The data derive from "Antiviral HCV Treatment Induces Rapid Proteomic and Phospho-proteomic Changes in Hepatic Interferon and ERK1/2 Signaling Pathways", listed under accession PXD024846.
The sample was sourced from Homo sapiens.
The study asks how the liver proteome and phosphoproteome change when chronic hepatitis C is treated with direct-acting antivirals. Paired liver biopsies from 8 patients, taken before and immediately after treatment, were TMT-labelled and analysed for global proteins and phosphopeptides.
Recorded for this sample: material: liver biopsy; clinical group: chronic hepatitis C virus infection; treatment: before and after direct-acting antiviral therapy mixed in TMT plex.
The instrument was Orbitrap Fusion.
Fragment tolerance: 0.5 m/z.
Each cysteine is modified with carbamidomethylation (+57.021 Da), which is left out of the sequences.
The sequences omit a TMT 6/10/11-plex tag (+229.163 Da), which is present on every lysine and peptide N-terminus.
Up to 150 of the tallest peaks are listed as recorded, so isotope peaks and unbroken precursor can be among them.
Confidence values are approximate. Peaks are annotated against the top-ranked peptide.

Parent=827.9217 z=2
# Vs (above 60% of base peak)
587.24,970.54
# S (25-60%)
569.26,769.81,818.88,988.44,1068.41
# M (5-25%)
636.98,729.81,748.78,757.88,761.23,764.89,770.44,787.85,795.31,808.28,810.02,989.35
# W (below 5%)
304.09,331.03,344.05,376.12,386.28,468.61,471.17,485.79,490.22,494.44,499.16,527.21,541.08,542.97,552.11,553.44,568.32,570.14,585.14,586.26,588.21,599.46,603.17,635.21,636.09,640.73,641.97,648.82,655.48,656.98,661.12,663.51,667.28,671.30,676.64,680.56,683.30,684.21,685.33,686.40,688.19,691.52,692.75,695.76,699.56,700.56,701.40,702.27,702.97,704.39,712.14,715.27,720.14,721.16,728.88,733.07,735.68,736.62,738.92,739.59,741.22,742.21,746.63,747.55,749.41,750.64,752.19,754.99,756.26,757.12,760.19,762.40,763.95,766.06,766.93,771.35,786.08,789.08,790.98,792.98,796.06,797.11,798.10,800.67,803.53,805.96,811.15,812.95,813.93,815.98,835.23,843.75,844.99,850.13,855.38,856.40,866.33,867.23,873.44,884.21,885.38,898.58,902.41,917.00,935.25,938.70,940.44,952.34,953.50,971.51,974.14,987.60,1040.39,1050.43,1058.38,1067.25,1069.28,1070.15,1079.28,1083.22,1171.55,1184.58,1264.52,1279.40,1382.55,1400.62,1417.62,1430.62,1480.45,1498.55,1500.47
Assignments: 587.24 y5; 386.28 b1; 866.33 b5; 953.50 b6; 1068.41 b7; 569.26 y5-H2O; 1171.55 y11-H3PO4; 586.26 y11-H3PO4++; 568.32 b3-H3PO4; 655.48 b4-H3PO4; 970.54 b7-H3PO4; 1050.43 b7-H2O; 1382.55 b11-H3PO4; 818.88 parent-H2O++; 588.21 y5 isotope; 867.23 b5 isotope; 1069.28 b7 isotope
ID: RLS(ph)SLSDPVSER
Match confidence: possible
Alternatives: RLSS(ph)LSDPVSER - possible
Protein's organism: Homo sapiens | Precursor neutral mass: 1653.829 Da